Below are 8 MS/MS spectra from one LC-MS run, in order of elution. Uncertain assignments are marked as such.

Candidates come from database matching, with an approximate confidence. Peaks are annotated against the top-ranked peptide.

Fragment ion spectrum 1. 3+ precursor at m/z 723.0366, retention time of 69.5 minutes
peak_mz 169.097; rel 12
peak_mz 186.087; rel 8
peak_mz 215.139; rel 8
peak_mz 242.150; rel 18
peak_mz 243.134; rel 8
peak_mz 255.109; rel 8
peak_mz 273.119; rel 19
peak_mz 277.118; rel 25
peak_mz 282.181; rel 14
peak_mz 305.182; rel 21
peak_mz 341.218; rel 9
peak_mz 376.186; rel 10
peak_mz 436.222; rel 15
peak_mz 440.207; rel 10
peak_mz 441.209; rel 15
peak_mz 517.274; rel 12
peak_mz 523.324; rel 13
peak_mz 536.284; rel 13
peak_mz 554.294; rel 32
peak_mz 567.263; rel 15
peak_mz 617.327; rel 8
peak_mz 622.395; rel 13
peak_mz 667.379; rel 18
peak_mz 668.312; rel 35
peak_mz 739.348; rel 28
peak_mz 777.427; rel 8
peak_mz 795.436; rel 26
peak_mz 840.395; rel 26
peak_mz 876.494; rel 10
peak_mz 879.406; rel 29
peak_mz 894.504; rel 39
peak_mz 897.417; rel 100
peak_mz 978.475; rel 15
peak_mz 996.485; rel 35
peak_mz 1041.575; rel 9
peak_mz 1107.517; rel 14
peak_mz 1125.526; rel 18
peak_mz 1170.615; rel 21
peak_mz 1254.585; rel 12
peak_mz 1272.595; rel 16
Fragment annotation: 305.182 y3, 436.222 y4, 567.263 y5, 668.312 y6, 739.348 y7, 840.395 y8, 897.417 y9, 996.485 y10, 1125.526 y11, 1272.595 y12, 186.087 b3, 273.119 b4, 441.209 b6, 554.294 b7, 667.379 b8, 795.436 b9, 894.504 b10, 1041.575 b11, 1170.615 b12, 879.406 y9-H2O, 440.207 y9-H2O^2, 978.475 y10-H2O, 1107.517 y11-H2O, 1254.585 y12-H2O, 255.109 b4-H2O, 536.284 b7-H2O, 777.427 b9-H2O, 876.494 b10-H2O, 169.097 int(PA), 242.150 int(LQ), 277.118 int(FE), 282.181 int(PAI), 341.218 int(LQV), 376.186 int(VFE), 523.324 int(PAILQ), 622.395 int(PAILQV)
First choice: AGGSPAILQVFEVGTATMMSAK with an M+1 precursor
ID confidence: 99%
Bond coverage: 16 of 21; Residues whose order the peaks leave open: A1-G3, P5-A6, S20-K22

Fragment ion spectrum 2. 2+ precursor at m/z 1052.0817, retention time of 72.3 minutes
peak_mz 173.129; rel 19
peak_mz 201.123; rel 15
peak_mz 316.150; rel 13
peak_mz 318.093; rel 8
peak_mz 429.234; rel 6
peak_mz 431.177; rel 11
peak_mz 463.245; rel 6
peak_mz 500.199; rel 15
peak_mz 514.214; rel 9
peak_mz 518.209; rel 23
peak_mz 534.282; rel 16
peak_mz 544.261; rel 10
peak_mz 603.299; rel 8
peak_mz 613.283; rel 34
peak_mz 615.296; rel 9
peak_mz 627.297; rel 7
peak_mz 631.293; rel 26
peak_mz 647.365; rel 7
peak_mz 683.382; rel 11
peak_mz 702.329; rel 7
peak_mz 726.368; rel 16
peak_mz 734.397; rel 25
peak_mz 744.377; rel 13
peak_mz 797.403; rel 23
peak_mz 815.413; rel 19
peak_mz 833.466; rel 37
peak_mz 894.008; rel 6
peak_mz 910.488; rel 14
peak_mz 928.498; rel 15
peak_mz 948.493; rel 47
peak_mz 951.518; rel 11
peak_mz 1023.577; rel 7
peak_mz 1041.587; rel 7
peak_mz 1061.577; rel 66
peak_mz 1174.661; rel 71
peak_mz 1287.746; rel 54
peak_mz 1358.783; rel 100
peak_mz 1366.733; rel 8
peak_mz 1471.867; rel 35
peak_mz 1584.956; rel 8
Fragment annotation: 463.245 y3, 534.282 y4, 647.365 y5, 734.397 y6, 833.466 y7, 948.493 y8, 1061.577 y9, 1174.661 y10, 1287.746 y11, 1358.783 y12, 1471.867 y13, 1584.956 y14, 894.008 y16^2, 951.518 y17^2, 201.123 b2, 316.150 b3, 518.209 b5, 631.293 b6, 744.377 b7, 815.413 b8, 928.498 b9, 1041.587 b10, 500.199 b5-H2O, 613.283 b6-H2O, 726.368 b7-H2O, 797.403 b8-H2O, 910.488 b9-H2O, 1023.577 b10-H2O, 173.129 a2, 603.299 a6, 318.093 int(DSD), 429.234 int(SDLI), 431.177 int(DSDL)
First choice: TVDSDLIALLLDVSIAC[Carbamidomethyl]RK with an M+1 precursor
ID confidence: 99%
Bond coverage: 14 of 18; Residues whose order the peaks leave open: T1-V2, S4-D5, C17-K19

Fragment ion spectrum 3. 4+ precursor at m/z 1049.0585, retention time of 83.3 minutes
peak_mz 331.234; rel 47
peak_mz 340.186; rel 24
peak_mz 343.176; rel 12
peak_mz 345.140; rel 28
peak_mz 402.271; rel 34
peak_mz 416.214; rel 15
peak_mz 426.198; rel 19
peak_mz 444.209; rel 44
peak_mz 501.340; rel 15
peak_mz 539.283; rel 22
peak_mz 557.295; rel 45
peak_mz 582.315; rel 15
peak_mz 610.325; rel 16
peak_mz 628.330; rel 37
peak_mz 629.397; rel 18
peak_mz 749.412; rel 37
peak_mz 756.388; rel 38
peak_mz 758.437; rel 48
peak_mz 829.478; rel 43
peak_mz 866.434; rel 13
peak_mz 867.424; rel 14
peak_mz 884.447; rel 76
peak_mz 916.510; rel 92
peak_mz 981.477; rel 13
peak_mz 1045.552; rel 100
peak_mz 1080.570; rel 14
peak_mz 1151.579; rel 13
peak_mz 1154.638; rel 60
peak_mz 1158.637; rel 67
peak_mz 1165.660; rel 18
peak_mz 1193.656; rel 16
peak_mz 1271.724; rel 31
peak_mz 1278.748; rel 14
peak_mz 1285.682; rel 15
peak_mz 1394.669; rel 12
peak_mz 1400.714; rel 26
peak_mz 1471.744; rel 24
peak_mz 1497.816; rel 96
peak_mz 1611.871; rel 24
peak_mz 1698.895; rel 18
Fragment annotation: 331.234 y3, 402.271 y4, 501.340 y5, 629.397 y6, 758.437 y7, 829.478 y8, 916.510 y9, 1045.552 y10, 1158.637 y11, 1271.724 y12, 1497.816 y14, 749.412 y14^2, 1611.871 y15, 1698.895 y16, 345.140 b4, 444.209 b5, 557.295 b6, 628.330 b7, 756.388 b8, 884.447 b9, 1080.570 b11, 1193.656 b12, 426.198 b5-H2O, 539.283 b6-H2O, 610.325 b7-H2O, 866.434 b9-H2O, 867.424 b9-NH3, 416.214 a5, 1165.660 a12, 340.186 int(PEL), 582.315 int(PELLE)
First choice: SAADVLAQQPVLNTIGQTLQIFNASNPELLESAEQVAAIK with an M+1 precursor
ID confidence: 90%
Bond coverage: 21 of 39; Residues whose order the peaks leave open: S1-D4, P10-V11, N13-A24, P27-E28, A38-K40

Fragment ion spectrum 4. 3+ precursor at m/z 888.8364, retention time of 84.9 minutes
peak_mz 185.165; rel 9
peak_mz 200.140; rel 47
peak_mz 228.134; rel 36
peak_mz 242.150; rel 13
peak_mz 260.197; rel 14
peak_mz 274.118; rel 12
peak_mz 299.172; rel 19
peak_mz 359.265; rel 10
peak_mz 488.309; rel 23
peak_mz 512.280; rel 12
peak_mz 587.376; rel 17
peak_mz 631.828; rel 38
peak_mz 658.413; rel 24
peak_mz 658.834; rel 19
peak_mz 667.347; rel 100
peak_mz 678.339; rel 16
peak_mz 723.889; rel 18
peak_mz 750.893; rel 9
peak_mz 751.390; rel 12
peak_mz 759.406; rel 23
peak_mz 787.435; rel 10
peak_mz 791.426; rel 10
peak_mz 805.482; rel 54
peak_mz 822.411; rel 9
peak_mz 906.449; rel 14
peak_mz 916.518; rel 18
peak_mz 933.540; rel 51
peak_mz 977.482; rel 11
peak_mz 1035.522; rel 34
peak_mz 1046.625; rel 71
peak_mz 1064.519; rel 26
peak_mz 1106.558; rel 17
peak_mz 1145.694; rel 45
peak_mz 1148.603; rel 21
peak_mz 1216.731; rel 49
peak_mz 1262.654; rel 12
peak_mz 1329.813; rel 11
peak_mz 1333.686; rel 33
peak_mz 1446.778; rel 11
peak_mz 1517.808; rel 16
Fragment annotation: 260.197 y2, 359.265 y3, 488.309 y4, 587.376 y5, 658.413 y6, 805.482 y7, 933.540 y8, 1046.625 y9, 1145.694 y10, 1216.731 y11, 1329.813 y12, 228.134 b2, 299.172 b3, 512.280 b5, 1035.522 b10, 1148.603 b11, 1262.654 b12, 631.828 b12^2, 1333.686 b13, 667.347 b13^2, 1446.778 b14, 723.889 b14^2, 1517.808 b15, 759.406 b15^2, 916.518 y8-NH3, 658.834 b13-NH3^2, 750.893 b15-NH3^2, 200.140 a2, 242.150 int(IQ), 751.390 b15-NH3^2 iso1
First choice: NIANVIAHSDLNALAVIQFAVEVLK with an M+2 precursor
ID confidence: 99%
Bond coverage: 17 of 24; Residues whose order the peaks leave open: N1-I2, N4-V5, I6-D10, L24-K25

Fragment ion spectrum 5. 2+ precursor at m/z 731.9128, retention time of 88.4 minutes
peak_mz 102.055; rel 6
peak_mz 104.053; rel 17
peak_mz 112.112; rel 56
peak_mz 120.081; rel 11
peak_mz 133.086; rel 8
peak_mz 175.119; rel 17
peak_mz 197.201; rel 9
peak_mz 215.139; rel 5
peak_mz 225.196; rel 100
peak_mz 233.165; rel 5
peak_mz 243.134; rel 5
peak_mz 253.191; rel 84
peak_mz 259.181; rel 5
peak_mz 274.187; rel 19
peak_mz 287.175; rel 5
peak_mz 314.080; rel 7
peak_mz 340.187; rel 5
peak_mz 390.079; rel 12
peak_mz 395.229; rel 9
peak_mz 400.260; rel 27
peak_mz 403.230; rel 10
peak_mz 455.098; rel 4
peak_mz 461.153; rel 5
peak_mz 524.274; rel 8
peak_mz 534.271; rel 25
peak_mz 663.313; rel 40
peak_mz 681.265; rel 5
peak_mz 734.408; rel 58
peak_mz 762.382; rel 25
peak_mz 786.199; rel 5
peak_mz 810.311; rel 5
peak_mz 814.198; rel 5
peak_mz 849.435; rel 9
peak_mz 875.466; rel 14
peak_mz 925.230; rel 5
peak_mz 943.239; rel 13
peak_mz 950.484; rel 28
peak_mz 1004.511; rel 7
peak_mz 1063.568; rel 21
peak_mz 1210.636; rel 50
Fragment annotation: 395.229 y3, 524.274 y4, 734.408 y6, 849.435 y7, 950.484 y8, 1063.568 y9, 1210.636 y10, 253.191 b2, 400.260 b3, 112.112 a1, 225.196 a2, 215.139 int(IT), 243.134 int(LE), 340.187 int(PLE), 102.055 Imm-E, 120.081 Imm-F
First choice: [Delta:H(2)C(2)]-ILFITDPLETFK
ID confidence: 80%

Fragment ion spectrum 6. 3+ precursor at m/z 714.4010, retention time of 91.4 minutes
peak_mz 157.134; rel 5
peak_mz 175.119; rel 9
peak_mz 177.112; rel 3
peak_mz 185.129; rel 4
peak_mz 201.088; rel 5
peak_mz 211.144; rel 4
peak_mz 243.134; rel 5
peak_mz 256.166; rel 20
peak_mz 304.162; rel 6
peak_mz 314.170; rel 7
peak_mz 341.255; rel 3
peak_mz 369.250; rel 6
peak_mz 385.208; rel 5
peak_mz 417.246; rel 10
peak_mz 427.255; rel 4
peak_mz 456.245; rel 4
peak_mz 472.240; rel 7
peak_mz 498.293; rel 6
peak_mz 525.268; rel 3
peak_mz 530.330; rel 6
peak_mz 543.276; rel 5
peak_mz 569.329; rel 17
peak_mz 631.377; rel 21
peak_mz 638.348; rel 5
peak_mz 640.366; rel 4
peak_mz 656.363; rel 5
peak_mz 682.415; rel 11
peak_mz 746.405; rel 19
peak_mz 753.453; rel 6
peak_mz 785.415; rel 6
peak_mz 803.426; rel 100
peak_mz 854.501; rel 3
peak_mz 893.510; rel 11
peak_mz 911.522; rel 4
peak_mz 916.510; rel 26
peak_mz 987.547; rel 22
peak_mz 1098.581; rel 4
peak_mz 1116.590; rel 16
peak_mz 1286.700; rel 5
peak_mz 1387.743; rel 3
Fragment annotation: 175.119 y1, 304.162 y2, 417.246 y3, 530.330 y4, 631.377 y5, 746.405 y6, 803.426 y7, 916.510 y8, 987.547 y9, 1116.590 y10, 1286.700 y12, 1387.743 y13, 256.166 b3, 369.250 b4, 498.293 b5, 569.329 b6, 682.415 b7, 753.453 b8, 854.501 b9, 911.522 b10, 785.415 y7-H2O, 1098.581 y10-H2O, 893.510 b10-H2O, 341.255 a4, 157.134 int(AL-CO), 185.129 int(AL), 201.088 int(EA), 243.134 int(LE), 314.170 int(LEA), 385.208 int(EAIA), 427.255 int(ALLE)
First choice: AALLEAIATGIEALGDTLIER with an M+1 precursor
ID confidence: 99%
Bond coverage: 18 of 20; Residues whose order the peaks leave open: A1-L3

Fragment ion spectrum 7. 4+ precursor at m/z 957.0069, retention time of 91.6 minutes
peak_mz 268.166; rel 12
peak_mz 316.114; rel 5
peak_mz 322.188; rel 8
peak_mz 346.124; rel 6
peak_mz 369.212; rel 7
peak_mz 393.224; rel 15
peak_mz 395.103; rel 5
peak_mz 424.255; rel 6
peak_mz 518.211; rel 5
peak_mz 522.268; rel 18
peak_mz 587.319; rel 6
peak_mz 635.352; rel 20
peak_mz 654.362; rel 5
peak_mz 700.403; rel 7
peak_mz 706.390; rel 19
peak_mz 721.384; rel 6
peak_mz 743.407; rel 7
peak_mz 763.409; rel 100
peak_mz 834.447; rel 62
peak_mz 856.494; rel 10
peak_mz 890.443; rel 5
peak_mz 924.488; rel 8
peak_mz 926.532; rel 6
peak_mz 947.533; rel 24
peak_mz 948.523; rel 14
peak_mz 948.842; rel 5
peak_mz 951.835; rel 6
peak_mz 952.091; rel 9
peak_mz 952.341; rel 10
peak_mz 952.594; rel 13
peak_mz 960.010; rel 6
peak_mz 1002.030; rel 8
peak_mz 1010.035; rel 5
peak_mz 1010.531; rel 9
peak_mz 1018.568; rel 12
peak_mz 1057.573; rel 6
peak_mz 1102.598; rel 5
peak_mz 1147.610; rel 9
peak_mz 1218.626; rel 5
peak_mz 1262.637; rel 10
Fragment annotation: 322.188 y2, 393.224 y3, 522.268 y4, 635.352 y5, 706.390 y6, 763.409 y7, 834.447 y8, 947.533 y9, 1018.568 y10, 1147.610 y11, 1262.637 y12, 424.255 b5, 743.407 b8, 856.494 b9, 1002.030 b22^2, 654.362 b7-H2O, 268.166 int(PVA), 316.114 int(DEA), 346.124 int(TDE), 369.212 int(PVAT), 587.319 int(PVATFA)
First choice: GVPVATFAIGEAGAANAALHAIATLATTDEALAGALEAFR with an M+2 precursor
ID confidence: 90%
Bond coverage: 15 of 39; Residues whose order the peaks leave open: G1-A5, T6-A8, G10-I22, A23-T28, F39-R40

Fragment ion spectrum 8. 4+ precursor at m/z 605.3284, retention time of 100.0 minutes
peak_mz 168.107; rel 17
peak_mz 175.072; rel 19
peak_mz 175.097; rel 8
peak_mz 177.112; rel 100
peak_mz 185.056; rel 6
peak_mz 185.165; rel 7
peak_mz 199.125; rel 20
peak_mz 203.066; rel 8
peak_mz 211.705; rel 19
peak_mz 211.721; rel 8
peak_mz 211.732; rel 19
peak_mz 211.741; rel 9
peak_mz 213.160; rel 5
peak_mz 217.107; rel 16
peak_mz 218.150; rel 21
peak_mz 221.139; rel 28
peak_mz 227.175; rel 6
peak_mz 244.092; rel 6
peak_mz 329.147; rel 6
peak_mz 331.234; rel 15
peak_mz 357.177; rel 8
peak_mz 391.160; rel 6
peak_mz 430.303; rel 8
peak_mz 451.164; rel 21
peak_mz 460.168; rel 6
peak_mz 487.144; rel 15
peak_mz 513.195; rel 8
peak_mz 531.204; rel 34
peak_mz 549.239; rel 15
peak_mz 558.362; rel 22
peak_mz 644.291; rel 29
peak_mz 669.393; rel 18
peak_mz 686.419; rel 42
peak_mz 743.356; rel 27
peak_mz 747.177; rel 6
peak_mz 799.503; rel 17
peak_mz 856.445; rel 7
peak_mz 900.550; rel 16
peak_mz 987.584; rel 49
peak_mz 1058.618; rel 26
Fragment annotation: 218.150 y2, 331.234 y3, 430.303 y4, 558.362 y5, 686.419 y6, 799.503 y7, 900.550 y8, 987.584 y9, 1058.618 y10, 203.066 b2, 460.168 b5, 531.204 b6, 644.291 b7, 743.356 b8, 856.445 b9, 669.393 y6-NH3, 185.056 b2-H2O, 513.195 b6-H2O, 175.072 a2, 185.165 int(IV-CO), 213.160 int(IV), 227.175 int(IL), 244.092 int(EN), 329.147 int(GAEA), 357.177 int(LEN), 391.160 int(ENF)
First choice: DSGAEAIVILENFASTLQQVLAK with an M+1 precursor
ID confidence: 98%
Bond coverage: 15 of 22; Residues whose order the peaks leave open: D1-S2, G3-E5, L10-F13, A22-K23

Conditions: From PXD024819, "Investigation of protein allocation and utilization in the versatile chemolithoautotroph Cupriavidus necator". Organism(s): Cupriavidus necator H16. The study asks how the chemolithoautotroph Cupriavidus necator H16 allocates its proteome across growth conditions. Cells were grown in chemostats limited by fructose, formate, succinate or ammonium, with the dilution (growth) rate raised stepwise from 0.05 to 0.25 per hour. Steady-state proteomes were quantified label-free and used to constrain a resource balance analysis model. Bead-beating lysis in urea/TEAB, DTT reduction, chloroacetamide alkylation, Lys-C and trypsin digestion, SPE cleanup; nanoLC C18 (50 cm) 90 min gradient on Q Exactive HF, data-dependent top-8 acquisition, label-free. Recorded for this sample: strain: H16 (DSM 428); genome: GCA_000009285.2; material: whole cells; setting: chemostat steady state; medium: minimal medium, ammonium limitation (fructose carbon source); dilution rate: 0.25 per hour. Protease used: trypsin. The peptide ions were fragmented by HCD; the mass spectrometer was Q Exactive HF.